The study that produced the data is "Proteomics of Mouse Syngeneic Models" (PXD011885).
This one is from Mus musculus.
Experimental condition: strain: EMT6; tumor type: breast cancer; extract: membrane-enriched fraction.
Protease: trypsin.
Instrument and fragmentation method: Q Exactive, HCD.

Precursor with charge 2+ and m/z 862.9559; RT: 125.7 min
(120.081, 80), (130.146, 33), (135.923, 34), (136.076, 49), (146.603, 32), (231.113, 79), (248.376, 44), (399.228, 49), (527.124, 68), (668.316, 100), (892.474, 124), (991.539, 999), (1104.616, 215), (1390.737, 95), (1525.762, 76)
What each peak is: 668.316 = y5, 991.539 = y8 +PLI, 1104.616 = y9 +L, 231.113 = b2-H2O, 120.081 = imm(F)
Possible peptides: {"FTSPSTLPLISFMQR": "low"}
Neutral mass: 1723.897 Da